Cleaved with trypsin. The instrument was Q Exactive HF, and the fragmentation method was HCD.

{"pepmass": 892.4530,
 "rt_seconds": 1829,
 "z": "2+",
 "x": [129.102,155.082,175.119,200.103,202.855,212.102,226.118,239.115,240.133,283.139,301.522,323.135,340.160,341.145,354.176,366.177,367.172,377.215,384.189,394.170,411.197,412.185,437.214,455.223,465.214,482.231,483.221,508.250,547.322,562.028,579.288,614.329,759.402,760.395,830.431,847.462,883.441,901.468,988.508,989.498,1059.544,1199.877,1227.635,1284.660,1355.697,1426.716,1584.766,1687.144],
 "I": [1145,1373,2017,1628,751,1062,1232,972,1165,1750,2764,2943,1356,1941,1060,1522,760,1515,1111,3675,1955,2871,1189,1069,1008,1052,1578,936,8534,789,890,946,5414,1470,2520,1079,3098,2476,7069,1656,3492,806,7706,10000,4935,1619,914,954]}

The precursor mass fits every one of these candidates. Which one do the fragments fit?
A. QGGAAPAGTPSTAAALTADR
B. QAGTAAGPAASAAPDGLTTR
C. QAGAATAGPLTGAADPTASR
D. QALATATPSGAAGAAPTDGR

Answer: B

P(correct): 99%
Ion assignments: 1284.660 is y14; 547.322 is y5; 1227.635 is y13; 988.508 is y10; 759.402 is y7; 1355.697 is y15; 1059.544 is y11; 412.185 is b5-NH3; 830.431 is y8; 901.468 is y9; 175.119 is y1; 411.197 is b5-H2O; 341.145 is b4-NH3; 200.103 is b2; 1426.716 is y16; 483.221 is b6-NH3; 377.215 is y3; 155.082 is GP internal; 340.160 is b4-H2O; 226.118 is AGP internal; 240.133 is PAA internal; 482.231 is b6-H2O; 239.115 is b3-H2O; 614.329 is y13^2+